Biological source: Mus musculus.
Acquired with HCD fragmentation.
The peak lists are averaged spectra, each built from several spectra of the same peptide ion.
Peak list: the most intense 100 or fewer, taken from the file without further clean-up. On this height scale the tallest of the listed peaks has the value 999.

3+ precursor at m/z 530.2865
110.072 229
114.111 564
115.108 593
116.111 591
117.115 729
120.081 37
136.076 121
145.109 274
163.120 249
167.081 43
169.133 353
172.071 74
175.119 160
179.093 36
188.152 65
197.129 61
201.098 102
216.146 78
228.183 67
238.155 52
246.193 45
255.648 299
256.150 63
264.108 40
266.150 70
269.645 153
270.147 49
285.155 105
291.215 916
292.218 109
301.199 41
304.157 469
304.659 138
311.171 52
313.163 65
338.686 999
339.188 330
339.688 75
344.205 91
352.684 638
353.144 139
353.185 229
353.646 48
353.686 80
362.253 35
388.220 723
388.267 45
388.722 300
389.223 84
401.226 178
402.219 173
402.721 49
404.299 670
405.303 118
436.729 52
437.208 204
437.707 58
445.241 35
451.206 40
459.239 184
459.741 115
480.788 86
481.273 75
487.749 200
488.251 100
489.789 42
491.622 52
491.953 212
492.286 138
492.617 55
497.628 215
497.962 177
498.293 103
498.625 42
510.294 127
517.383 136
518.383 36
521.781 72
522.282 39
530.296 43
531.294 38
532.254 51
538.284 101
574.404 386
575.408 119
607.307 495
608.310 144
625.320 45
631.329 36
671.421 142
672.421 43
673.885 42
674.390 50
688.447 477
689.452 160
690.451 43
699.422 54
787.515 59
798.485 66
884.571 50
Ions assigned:
291.215: y1 +K(+144.10)
404.299: y2 +L
517.383: y3 +L
574.404: y4 +G
688.447: y5 +N
787.515: y6 +V
884.571: y7 +P
216.146: b1 +(+144.10)-A
344.205: b2 +Q
401.226: b3 +G
538.284: b4 +H
269.645: b4++
353.144: b5++ +S(+79.97)
451.206: b7++ +PV
671.421: y5-NH3
607.307: b5-H3PO4
304.157: b5-H3PO4++
352.684: b6-H3PO4++
402.219: b7-H3PO4++
459.239: b8-H3PO4++
487.749: b9-H3PO4++
188.152: a1
510.294: a4
497.628: parent-H3PO4+++
169.133: internal-PV-CO
172.071: internal-NG
197.129: internal-PV
285.155: internal-NGL
311.171: internal-PVN
481.273: internal-PVNGL
110.072: imm. H
145.109: whole tag
114.111: reporter ion
115.108: reporter ion
116.111: reporter ion
117.115: reporter ion
270.147: b4++ isotope
292.218: y1 isotope
304.659: b5-H3PO4++ isotope
353.185: b6-H3PO4++ isotope
353.646: b5++ isotope
353.686: b6-H3PO4++ 2nd isotope
402.721: b7-H3PO4++ isotope
405.303: y2 isotope
459.741: b8-H3PO4++ isotope
488.251: b9-H3PO4++ isotope
497.962: parent-H3PO4+++ isotope
498.293: parent-H3PO4+++ 2nd isotope
498.625: parent-H3PO4+++ 3rd isotope
518.383: y3 isotope
575.408: y4 isotope
608.310: b5-H3PO4 isotope
672.421: y5-NH3 isotope
689.452: y5 isotope
690.451: y5 2nd isotope
Assignment: (+144.10)-AQGHS(+79.97)PVNGLLK(+144.10)
Match confidence: confident, 99%
Alternatives: -
Backbone bonds with an ion: 11 of 11; Source protein: Cyclin-L2 (Ccnl2, Q9JJA7)